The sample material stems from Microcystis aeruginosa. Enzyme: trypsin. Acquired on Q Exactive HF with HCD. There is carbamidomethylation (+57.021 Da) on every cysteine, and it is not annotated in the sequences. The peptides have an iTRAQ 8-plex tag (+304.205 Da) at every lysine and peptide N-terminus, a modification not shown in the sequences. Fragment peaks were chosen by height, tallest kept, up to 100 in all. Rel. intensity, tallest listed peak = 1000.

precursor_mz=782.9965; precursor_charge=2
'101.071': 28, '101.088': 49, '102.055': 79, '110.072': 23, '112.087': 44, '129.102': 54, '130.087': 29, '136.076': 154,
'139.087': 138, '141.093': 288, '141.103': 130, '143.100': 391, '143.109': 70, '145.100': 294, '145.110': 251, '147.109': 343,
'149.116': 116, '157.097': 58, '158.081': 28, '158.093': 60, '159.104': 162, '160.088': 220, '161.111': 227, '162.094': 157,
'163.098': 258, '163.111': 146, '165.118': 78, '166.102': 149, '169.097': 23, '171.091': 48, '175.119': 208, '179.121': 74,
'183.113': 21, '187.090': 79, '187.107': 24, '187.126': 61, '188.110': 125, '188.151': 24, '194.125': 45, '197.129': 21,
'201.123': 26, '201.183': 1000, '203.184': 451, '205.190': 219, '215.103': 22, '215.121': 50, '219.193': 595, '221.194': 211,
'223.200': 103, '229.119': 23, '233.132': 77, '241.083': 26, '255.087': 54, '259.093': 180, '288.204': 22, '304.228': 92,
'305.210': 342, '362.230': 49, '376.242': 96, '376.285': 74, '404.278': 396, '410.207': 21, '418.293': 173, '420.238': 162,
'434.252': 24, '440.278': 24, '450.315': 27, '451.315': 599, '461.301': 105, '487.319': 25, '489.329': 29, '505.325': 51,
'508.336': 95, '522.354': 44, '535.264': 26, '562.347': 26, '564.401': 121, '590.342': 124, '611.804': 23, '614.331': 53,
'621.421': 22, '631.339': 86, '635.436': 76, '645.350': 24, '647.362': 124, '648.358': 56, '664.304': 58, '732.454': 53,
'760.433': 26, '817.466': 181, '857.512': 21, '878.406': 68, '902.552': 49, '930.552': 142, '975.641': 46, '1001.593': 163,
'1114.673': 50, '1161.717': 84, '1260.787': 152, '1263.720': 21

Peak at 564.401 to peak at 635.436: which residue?
The peaks are 71.035 apart, matching alanine (A) with residue mass 71.037.

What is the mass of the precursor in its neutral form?
With 1.00728 as the proton mass, (m/z − 1.00728) × 2 = 1563.978 Da.

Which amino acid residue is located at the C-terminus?
Lysine (K).

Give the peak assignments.
451.315 = y1 +K, 564.401 = y2 +I, 635.436 = y3 +A, 975.641 = y7, 1161.717 = y9 +GE, 404.278 = b1 +V, 461.301 = b2 +G, 590.342 = b3 +E, 647.362 = b4 +G, 817.466 = b6 +LG, 930.552 = b7 +L, 1001.593 = b8 +A, 1114.673 = b9 +I, 376.285 = a1, 562.347 = a3, 902.552 = a7, 102.055 = imm(E), 305.210 = intact tag

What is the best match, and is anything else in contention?
VGEGLGLAIK, probability 99%

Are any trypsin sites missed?
No.

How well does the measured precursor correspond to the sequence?
Theoretical m/z 782.9978; mass error -1.6 ppm.

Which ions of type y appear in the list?
y1, y2, y3, y7 and y9.

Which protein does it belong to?
L-asparaginase II (MAE_05540, B0JP65), residues 255 to 264.